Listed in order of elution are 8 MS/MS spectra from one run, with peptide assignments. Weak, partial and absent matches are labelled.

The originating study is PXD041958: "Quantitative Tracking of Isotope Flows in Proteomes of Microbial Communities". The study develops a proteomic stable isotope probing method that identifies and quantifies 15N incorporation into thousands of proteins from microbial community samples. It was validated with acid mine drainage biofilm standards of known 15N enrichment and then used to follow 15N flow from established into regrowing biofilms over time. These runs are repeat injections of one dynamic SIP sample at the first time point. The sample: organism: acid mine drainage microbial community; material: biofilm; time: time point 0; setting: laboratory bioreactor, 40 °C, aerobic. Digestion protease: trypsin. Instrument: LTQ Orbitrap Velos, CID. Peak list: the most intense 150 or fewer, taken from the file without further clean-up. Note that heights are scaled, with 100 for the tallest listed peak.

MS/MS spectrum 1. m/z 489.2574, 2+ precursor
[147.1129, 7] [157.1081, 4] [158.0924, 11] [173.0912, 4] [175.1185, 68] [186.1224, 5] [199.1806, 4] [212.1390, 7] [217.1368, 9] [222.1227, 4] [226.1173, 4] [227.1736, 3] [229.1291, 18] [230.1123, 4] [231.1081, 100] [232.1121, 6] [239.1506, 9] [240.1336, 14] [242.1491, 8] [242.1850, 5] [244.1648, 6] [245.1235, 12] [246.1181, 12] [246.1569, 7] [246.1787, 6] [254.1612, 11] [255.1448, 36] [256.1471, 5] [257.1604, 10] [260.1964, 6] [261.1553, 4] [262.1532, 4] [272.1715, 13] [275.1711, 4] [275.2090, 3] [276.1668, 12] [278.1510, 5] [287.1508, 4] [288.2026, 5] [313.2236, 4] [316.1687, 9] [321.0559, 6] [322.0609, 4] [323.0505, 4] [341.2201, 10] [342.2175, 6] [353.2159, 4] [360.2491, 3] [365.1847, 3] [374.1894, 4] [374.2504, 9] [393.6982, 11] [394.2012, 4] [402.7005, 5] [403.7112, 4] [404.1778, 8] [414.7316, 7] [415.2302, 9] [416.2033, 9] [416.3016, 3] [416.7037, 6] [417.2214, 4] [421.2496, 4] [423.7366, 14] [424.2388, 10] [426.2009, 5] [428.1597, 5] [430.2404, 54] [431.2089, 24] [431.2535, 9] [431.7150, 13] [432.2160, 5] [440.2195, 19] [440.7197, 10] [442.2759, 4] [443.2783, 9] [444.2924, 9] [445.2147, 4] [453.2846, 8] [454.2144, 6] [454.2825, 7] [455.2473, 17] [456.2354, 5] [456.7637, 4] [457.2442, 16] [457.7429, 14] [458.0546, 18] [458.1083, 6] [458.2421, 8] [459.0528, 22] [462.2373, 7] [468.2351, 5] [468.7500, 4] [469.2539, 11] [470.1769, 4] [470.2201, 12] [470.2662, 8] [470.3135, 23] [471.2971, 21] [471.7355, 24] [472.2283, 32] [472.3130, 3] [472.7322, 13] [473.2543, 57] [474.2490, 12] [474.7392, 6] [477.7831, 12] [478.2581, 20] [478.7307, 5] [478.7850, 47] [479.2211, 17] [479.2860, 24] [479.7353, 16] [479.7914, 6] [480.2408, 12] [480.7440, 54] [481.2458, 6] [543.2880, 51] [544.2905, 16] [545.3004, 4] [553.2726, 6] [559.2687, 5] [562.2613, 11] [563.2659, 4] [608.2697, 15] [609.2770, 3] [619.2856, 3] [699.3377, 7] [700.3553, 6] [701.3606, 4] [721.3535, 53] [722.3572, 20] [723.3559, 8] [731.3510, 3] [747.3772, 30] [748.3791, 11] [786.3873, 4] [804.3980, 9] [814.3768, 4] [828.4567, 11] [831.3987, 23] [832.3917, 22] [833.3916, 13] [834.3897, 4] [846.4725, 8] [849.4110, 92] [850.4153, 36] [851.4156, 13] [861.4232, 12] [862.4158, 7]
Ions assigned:
- y1+, 147.1129
- y2+, 278.1510
- y3+, 365.1847
- y4+, 479.2211
- y5+, 608.2697
- y6+, 721.3535
- y7+, 849.4110
- b2+, 257.1604
- b6+, 700.3553
- b7+, 831.3987
- b7++, 416.2033
- y4-H2O++, 231.1081
- y7-NH3+, 832.3917
- b2-H2O+, 239.1506
- b2-NH3+, 240.1336
- b3-NH3+, 353.2159
- b7-NH3+, 814.3768
- parent-NH3++, 480.7440
- b7++ iso1, 416.7037
- parent-NH3++ iso1, 481.2458
- y5+ iso1, 609.2770
- b6+ iso1, 701.3606
- y6+ iso1, 722.3572
- y6+ iso2, 723.3559
- y7-NH3+ iso1, 833.3916
- y7-NH3+ iso2, 834.3897
- y7+ iso1, 850.4153
- y7+ iso2, 851.4156
Best candidate: KQIENSMK
How sure: moderate, 80%

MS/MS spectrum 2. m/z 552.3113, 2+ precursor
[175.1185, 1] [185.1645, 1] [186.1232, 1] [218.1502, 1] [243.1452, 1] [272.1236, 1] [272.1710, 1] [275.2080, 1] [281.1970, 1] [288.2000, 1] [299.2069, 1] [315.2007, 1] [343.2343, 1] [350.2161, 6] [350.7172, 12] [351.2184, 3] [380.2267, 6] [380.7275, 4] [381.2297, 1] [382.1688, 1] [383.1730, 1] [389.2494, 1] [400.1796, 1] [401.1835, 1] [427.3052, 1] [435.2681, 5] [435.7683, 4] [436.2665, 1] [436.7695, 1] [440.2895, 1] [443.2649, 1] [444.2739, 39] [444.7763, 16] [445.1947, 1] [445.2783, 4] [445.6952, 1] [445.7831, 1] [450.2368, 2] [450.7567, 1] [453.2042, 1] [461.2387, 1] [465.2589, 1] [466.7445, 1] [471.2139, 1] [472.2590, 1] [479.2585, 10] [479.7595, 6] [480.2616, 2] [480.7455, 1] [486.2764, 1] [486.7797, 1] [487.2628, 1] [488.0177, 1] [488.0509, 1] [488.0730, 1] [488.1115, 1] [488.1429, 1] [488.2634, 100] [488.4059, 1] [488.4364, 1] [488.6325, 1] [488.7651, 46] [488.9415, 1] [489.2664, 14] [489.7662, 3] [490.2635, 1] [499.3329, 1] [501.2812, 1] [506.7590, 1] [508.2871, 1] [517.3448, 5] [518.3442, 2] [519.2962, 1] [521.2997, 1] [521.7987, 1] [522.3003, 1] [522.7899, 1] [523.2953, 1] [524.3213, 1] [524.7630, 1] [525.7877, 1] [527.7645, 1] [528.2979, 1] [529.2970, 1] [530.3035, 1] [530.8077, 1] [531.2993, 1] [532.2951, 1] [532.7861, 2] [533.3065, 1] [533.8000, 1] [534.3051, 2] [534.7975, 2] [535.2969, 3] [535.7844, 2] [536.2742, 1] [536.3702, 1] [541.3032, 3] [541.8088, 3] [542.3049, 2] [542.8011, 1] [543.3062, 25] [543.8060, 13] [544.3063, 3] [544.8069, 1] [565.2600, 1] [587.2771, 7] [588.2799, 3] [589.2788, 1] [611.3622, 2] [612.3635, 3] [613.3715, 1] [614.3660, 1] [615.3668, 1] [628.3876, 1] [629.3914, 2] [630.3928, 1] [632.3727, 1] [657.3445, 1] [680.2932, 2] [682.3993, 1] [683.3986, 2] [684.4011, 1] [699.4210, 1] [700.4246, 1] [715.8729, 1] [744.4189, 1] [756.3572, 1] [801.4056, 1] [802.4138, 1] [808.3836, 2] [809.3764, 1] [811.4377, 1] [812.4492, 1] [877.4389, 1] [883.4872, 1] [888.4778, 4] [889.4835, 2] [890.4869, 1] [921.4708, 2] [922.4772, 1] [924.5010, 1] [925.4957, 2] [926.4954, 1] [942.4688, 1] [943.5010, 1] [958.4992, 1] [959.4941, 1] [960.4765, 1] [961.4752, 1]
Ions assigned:
- y4+, 517.3448
- y5+, 632.3727
- y7++, 444.2739
- b5+, 587.2771
- b7+, 801.4056
- b8++, 479.2585
- y4-H2O+, 499.3329
- y5-H2O+, 614.3660
- y7-H2O++, 435.2681
- parent-H2O++, 543.3062
- y7-H2O++ iso1, 435.7683
- y7-H2O++ iso2, 436.2665
- y7-H2O++ iso3, 436.7695
- y7++ iso1, 444.7763
- y7++ iso2, 445.2783
- y7++ iso3, 445.7831
- b8++ iso1, 479.7595
- b8++ iso2, 480.2616
- y4+ iso1, 518.3442
- parent-H2O++ iso1, 543.8060
- parent-H2O++ iso2, 544.3063
- parent-H2O++ iso3, 544.8069
- b5+ iso1, 588.2799
- b5+ iso2, 589.2788
- y5-H2O+ iso1, 615.3668
- b7+ iso1, 802.4138
Best candidate: SEVRDTLRK
How sure: moderate, 70%

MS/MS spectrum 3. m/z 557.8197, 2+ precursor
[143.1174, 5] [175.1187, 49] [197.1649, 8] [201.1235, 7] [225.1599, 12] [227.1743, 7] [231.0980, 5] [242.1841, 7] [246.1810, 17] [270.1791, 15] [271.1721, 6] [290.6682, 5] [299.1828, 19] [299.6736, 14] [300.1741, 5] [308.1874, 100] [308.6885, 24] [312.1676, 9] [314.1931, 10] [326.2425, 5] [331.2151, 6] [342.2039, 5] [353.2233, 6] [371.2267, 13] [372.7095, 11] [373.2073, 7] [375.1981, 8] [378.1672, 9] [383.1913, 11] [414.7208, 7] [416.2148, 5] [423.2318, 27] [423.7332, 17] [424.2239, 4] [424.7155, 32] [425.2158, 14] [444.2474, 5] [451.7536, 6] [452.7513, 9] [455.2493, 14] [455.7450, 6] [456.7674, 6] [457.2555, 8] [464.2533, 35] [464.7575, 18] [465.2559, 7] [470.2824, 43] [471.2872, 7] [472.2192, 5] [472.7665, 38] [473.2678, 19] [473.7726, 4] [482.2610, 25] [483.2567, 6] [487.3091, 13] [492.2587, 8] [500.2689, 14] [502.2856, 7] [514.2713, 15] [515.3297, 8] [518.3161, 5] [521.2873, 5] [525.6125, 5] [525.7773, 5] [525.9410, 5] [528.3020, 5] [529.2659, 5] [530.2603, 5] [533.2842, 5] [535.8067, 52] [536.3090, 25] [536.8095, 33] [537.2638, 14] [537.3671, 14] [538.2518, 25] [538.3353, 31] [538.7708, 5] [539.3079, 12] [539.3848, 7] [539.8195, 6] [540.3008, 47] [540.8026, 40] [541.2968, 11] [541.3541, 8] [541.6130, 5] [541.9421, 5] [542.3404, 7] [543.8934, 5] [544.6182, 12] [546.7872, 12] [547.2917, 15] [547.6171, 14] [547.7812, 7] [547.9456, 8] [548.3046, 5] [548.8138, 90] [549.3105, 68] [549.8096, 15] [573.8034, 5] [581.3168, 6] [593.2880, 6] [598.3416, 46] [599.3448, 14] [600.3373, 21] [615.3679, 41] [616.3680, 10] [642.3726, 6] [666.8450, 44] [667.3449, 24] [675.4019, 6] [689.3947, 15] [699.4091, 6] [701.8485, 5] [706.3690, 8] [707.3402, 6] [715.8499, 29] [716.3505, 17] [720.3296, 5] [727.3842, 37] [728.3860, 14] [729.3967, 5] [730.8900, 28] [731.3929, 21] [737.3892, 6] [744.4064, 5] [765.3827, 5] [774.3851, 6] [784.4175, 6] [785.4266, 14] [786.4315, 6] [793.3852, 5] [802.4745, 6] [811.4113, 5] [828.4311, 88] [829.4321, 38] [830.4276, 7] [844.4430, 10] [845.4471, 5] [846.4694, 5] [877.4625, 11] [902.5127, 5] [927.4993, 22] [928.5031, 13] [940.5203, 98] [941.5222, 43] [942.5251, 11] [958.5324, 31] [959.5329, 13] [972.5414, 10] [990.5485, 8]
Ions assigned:
- y1+, 175.1187
- y4+, 487.3091
- y5+, 615.3679
- y5++, 308.1874
- y6+, 744.4064
- y6++, 372.7095
- y7++, 423.2318
- y8++, 472.7665
- b3+, 270.1791
- b4+, 371.2267
- b5+, 500.2689
- b8+, 784.4175
- b9+, 940.5203
- y2-NH3+, 314.1931
- y4-NH3+, 470.2824
- y5-NH3+, 598.3416
- y5-NH3++, 299.6736
- y6-NH3+, 727.3842
- y7-NH3+, 828.4311
- y7-NH3++, 414.7208
- y8-NH3+, 927.4993
- y8-NH3++, 464.2533
- b5-H2O+, 482.2610
- a2+, 143.1174
- a3+, 242.1841
- parent-H2O++, 548.8138
- int. VT, 201.1235
- int. TE, 231.0980
- y5-NH3++ iso1, 300.1741
- y5++ iso1, 308.6885
- y6++ iso1, 373.2073
- y7++ iso1, 423.7332
- y8-NH3++ iso1, 464.7575
- y8-NH3++ iso2, 465.2559
- y4-NH3+ iso1, 471.2872
- y8++ iso1, 473.2678
- y8++ iso2, 473.7726
- parent-H2O++ iso1, 549.3105
- parent-H2O++ iso2, 549.8096
- y5-NH3+ iso1, 599.3448
- y5+ iso1, 616.3680
- y6-NH3+ iso1, 728.3860
- y7-NH3+ iso1, 829.4321
- y8-NH3+ iso1, 928.5031
- b9+ iso1, 941.5222
- b9+ iso2, 942.5251
Best candidate: GIVTEQGVRR
How sure: very high, 98%

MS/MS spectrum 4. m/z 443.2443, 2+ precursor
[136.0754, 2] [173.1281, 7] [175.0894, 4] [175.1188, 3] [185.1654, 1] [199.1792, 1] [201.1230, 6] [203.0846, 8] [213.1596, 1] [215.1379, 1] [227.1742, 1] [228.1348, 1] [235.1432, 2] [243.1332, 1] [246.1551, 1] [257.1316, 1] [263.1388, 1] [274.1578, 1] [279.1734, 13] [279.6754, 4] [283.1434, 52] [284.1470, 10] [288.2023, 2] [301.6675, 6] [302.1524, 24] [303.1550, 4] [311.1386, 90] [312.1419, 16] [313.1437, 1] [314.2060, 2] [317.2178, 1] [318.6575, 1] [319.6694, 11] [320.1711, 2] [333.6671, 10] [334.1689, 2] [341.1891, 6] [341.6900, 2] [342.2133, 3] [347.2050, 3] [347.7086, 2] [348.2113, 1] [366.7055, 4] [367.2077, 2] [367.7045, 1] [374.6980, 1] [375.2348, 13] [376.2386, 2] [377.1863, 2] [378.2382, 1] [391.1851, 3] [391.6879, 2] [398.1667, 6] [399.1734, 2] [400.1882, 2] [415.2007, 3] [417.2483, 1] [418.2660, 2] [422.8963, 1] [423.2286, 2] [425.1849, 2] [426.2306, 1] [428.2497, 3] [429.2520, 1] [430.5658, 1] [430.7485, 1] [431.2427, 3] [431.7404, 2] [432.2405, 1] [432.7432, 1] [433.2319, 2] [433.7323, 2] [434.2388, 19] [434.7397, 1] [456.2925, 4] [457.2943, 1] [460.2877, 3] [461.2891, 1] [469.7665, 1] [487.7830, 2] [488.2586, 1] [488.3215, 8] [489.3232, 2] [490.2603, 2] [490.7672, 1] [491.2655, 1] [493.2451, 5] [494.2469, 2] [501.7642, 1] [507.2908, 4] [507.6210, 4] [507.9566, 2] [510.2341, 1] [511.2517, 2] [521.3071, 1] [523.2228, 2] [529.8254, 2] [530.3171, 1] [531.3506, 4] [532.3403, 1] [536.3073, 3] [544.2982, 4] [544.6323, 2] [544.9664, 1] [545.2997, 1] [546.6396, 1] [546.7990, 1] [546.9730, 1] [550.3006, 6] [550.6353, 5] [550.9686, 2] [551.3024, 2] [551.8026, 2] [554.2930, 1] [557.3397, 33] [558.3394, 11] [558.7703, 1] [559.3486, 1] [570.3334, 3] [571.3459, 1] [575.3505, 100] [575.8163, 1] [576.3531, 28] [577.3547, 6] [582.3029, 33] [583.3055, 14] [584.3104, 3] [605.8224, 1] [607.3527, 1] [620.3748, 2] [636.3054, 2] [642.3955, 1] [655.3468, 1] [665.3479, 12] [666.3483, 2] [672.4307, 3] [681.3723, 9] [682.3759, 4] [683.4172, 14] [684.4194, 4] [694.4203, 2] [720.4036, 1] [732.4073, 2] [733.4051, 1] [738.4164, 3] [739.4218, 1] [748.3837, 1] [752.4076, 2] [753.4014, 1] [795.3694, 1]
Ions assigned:
- y1+, 175.1188
- y2+, 288.2023
- y3+, 375.2348
- y4+, 488.3215
- y5+, 575.3505
- y6+, 738.4164
- b2+, 311.1386
- b3+, 398.1667
- b4+, 511.2517
- y5-H2O+, 557.3397
- y5-H2O++, 279.1734
- y6-H2O+, 720.4036
- b4-H2O+, 493.2451
- a2+, 283.1434
- parent-H2O++, 434.2388
- int. SI-CO, 173.1281
- int. SI, 201.1230
- int. ISL, 314.2060
- Y immonium, 136.0754
- y5-H2O++ iso1, 279.6754
- a2+ iso1, 284.1470
- b2+ iso1, 312.1419
- b2+ iso2, 313.1437
- y3+ iso1, 376.2386
- b3+ iso1, 399.1734
- parent-H2O++ iso1, 434.7397
- y4+ iso1, 489.3232
- b4-H2O+ iso1, 494.2469
- y5-H2O+ iso1, 558.3394
- y5+ iso1, 576.3531
- y5+ iso2, 577.3547
- y6+ iso1, 739.4218
Best candidate: FYSISLR
How sure: high, 90%

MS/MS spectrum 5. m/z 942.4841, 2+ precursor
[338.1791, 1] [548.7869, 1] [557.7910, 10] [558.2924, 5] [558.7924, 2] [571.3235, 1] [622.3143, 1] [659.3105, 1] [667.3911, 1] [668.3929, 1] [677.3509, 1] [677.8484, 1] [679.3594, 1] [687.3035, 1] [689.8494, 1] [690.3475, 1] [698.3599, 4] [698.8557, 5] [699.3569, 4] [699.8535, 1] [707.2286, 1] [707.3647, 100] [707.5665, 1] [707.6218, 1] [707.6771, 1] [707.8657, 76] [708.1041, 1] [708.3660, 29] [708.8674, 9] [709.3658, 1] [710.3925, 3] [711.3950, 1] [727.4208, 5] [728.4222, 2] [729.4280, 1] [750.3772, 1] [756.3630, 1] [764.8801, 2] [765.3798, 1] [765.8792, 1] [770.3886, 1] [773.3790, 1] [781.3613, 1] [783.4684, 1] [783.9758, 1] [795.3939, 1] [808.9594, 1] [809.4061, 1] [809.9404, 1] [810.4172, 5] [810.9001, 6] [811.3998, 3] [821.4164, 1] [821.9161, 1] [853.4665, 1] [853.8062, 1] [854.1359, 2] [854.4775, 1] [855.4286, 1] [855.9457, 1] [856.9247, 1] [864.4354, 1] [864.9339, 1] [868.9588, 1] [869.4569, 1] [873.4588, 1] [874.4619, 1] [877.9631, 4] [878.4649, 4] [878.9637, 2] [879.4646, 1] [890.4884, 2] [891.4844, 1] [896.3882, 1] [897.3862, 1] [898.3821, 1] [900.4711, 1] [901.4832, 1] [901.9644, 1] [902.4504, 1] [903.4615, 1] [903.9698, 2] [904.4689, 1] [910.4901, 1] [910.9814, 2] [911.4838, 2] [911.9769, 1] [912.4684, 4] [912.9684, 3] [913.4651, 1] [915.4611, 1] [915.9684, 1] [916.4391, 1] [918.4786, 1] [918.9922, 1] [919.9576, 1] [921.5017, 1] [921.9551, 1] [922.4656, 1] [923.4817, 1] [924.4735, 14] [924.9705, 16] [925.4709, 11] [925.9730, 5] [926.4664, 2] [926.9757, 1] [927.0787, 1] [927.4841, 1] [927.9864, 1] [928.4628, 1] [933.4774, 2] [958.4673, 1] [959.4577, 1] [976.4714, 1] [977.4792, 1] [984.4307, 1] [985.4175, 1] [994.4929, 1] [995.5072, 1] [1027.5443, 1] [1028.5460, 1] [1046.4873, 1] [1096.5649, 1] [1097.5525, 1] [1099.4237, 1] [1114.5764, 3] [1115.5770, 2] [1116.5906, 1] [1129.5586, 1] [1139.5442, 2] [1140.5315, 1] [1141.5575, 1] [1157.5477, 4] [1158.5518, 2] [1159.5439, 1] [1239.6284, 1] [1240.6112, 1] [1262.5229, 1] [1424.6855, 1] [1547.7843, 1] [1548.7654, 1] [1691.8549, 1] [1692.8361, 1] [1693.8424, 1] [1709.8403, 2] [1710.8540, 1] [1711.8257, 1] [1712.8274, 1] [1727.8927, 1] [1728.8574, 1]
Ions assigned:
- y6+, 727.4208
- y7+, 890.4884
- y8+, 1027.5443
- y9+, 1114.5764
- y9++, 557.7910
- y10++, 622.3143
- y12++, 707.3647
- y13++, 764.8801
- y14++, 821.4164
- y15++, 877.9631
- b7+, 770.3886
- b9+, 994.4929
- b10+, 1157.5477
- b15+, 1709.8403
- b15++, 855.4286
- y6-NH3+, 710.3925
- y7-NH3+, 873.4588
- y9-H2O+, 1096.5649
- y9-NH3+, 1097.5525
- y9-H2O++, 548.7869
- y12-H2O++, 698.3599
- y12-NH3++, 698.8557
- y13-NH3++, 756.3630
- y15-H2O++, 868.9588
- b9-H2O+, 976.4714
- b10-H2O+, 1139.5442
- b15-NH3+, 1692.8361
- a10+, 1129.5586
- parent-H2O++, 933.4774
- y9++ iso1, 558.2924
- y9++ iso2, 558.7924
- y12-NH3++ iso1, 699.3569
- y12-NH3++ iso2, 699.8535
- y6-NH3+ iso1, 711.3950
- y6+ iso1, 728.4222
- y6+ iso2, 729.4280
- y13++ iso1, 765.3798
- y13++ iso2, 765.8792
- y14++ iso1, 821.9161
- y15-H2O++ iso1, 869.4569
- y7-NH3+ iso1, 874.4619
- y15++ iso1, 878.4649
- y15++ iso2, 878.9637
- y15++ iso3, 879.4646
- y7+ iso1, 891.4844
- b9-H2O+ iso1, 977.4792
- y8+ iso1, 1028.5460
- y9+ iso1, 1115.5770
- b10+ iso1, 1158.5518
- b15-NH3+ iso1, 1693.8424
- b15+ iso1, 1710.8540
Best candidate: EILDGLESHYPGIRER
How sure: high, 90%

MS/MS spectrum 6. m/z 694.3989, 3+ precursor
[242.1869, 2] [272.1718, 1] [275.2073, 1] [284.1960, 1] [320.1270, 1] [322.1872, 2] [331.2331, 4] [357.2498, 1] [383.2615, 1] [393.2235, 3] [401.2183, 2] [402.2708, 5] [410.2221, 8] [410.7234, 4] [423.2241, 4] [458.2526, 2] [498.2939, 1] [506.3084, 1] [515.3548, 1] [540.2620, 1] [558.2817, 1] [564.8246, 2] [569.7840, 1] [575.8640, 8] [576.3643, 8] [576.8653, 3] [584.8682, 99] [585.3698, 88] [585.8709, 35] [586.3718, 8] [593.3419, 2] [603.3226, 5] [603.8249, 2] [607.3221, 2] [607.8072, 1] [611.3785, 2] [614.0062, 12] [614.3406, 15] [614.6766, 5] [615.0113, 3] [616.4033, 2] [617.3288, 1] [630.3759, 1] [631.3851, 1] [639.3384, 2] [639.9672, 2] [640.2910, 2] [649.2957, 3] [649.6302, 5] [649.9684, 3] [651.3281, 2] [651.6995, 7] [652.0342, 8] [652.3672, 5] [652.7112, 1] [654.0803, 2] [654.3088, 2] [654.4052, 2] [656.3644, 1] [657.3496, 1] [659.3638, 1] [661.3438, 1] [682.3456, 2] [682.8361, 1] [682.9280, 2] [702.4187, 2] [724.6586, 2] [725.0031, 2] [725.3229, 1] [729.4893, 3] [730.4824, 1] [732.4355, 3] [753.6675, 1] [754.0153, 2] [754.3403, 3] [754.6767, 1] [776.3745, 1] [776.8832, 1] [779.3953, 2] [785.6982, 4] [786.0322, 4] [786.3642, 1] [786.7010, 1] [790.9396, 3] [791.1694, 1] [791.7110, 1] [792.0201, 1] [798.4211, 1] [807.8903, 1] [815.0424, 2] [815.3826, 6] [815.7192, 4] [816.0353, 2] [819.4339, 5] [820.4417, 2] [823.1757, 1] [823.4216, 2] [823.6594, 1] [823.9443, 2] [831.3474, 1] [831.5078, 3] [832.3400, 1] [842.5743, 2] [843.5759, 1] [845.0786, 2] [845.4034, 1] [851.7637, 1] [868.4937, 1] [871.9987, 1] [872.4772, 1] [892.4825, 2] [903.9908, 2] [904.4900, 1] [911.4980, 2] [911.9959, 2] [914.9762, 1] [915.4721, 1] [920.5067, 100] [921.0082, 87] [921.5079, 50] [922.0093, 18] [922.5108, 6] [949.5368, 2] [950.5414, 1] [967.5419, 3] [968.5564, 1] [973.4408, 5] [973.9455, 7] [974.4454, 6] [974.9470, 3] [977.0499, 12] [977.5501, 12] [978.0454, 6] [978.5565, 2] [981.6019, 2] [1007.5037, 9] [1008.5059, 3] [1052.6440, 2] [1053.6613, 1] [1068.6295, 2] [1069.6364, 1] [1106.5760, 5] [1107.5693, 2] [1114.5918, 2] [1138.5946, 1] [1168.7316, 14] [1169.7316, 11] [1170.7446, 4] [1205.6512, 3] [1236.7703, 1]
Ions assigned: nothing assigned
Best candidate: no peptide assigned

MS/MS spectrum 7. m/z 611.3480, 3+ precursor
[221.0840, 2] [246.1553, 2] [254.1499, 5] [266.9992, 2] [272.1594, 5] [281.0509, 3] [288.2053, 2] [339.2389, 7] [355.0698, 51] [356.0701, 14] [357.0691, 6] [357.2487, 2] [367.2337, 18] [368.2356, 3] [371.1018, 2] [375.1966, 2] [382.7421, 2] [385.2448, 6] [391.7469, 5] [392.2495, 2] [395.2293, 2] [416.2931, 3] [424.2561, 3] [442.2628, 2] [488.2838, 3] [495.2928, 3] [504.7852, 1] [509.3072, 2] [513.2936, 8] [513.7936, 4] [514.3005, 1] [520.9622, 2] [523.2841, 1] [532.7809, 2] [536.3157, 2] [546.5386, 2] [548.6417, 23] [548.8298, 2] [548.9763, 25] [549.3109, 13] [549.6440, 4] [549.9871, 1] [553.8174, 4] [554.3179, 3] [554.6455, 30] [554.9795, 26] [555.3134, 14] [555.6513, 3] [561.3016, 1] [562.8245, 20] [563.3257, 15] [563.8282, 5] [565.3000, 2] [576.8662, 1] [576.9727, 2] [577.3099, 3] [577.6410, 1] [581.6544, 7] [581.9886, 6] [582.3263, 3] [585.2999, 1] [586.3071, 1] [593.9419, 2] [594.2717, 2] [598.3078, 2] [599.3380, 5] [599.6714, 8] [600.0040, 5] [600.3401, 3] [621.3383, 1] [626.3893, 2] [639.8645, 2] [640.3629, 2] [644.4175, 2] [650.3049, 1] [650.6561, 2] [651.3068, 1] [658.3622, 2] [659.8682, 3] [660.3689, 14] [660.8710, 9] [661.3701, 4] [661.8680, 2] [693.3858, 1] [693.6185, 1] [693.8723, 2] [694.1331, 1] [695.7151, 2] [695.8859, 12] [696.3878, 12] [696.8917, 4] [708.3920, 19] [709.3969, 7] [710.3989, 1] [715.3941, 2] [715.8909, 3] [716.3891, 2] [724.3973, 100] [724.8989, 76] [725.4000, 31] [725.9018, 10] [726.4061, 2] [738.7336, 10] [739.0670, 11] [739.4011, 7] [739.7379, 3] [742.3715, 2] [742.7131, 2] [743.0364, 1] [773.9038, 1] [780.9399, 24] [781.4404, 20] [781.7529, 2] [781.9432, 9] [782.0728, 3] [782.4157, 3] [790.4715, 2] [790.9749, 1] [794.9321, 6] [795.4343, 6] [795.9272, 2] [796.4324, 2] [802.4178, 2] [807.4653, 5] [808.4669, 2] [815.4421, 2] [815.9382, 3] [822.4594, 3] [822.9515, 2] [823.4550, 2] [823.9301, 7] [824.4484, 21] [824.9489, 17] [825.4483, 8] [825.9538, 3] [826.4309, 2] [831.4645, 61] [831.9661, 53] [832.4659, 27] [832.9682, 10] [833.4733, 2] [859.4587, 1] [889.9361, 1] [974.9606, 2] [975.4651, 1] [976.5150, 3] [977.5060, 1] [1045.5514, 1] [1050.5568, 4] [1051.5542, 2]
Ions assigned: nothing assigned
Best candidate: unknown

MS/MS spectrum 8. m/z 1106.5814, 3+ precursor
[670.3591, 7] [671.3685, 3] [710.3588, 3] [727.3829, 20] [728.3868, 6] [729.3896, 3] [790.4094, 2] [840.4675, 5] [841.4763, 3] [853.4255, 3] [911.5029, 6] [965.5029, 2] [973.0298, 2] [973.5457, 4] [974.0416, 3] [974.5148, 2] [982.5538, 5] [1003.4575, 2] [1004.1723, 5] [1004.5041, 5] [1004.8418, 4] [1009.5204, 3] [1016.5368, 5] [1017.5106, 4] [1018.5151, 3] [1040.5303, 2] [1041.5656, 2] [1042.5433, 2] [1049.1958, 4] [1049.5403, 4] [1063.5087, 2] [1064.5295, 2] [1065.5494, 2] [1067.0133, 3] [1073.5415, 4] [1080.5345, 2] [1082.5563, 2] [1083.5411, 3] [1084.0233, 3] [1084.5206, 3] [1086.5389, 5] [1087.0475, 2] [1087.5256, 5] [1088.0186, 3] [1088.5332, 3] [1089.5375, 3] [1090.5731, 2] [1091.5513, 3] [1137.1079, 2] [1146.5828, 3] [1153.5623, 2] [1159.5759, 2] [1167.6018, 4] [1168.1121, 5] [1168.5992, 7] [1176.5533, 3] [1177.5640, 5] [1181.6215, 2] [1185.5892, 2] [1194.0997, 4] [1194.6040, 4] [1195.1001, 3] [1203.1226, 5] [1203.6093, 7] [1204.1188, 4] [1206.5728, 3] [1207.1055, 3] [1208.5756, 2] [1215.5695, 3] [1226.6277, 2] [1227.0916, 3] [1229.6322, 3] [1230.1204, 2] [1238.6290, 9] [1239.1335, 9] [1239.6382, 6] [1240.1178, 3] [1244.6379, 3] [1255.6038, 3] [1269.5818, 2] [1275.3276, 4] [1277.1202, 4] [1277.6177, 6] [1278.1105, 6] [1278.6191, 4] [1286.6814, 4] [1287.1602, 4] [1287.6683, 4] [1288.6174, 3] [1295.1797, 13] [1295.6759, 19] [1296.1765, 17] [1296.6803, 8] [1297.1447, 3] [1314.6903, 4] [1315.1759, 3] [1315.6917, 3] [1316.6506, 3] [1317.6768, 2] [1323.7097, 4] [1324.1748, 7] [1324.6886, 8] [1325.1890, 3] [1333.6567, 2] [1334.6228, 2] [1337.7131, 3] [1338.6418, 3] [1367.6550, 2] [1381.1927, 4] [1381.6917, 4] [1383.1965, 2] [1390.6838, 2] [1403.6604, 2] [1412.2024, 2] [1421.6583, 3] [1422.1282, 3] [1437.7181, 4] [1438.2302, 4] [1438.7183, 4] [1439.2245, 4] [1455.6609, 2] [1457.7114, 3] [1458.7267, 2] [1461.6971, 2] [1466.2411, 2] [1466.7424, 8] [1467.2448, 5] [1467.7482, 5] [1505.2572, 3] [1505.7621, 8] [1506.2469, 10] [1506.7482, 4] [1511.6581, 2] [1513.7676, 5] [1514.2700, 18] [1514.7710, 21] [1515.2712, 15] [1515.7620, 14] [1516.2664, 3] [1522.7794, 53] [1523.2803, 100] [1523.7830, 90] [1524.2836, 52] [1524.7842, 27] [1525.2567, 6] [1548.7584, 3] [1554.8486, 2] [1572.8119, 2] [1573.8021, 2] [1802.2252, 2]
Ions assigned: nothing assigned
Best candidate: unidentified